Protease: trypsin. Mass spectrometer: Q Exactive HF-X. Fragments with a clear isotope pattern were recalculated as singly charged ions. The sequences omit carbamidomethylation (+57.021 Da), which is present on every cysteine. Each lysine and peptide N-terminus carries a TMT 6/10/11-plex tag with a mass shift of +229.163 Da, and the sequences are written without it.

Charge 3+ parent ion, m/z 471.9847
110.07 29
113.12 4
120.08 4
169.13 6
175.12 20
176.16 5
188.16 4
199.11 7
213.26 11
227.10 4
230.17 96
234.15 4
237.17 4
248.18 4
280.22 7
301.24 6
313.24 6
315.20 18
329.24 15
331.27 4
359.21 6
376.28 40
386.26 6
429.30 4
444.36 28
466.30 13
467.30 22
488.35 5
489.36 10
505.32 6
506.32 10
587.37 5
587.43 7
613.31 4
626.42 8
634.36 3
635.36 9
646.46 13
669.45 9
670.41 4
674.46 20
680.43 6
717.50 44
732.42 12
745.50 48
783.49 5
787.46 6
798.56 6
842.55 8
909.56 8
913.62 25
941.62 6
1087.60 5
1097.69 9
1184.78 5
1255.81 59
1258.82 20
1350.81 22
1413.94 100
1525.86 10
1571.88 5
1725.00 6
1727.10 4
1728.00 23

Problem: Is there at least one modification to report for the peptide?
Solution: Modifications to report: none.

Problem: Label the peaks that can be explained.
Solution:
1413.94 precursor
230.17 whole tag
745.50 b3
717.50 a3
376.28 y1
913.62 a5
669.45 y4
842.55 b4
941.62 b5
237.17 y2²⁺

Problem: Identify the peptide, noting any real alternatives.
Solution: AKSPVPK
Confidence: 90%

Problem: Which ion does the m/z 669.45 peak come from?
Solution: m/z 669.45 is due to y4, that is, the last 4 residues (PVPK), charge 1+.

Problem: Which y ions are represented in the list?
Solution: y1, y2 and y4.

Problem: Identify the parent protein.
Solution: Neurofilament medium polypeptide (NEFM, P07197), residues 613 to 619.